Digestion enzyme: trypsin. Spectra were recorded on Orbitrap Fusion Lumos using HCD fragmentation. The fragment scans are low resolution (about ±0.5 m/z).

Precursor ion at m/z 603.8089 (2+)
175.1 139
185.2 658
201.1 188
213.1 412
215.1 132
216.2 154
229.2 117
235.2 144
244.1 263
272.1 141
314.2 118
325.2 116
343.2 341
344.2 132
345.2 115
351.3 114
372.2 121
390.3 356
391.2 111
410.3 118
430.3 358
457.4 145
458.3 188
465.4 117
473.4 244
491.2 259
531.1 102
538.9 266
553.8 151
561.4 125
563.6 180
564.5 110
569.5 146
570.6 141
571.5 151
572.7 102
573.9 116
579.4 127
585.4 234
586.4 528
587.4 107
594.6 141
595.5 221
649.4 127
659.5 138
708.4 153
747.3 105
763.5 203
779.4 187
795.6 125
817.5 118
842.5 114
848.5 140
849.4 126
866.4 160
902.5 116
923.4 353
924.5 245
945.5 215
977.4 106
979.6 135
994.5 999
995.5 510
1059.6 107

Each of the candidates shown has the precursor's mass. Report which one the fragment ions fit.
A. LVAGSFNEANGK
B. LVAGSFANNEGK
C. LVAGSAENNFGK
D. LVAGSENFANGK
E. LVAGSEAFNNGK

Selected: C, LVAGSAENNFGK. A count of matched b and y ions gives 6 for A, 7 for B, 10 for C, 7 for D and 8 for E.

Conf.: 0.99
Fragment matches:
351.3 → y3
465.4 → y4
579.4 → y5
708.4 → y6
779.4 → y7
390.3 → y7^2
866.4 → y8
923.4 → y9
994.5 → y10
213.1 → b2
977.4 → y10-17
410.3 → b5-18
185.2 → a2
924.5 → y9 M+1
995.5 → y10 M+1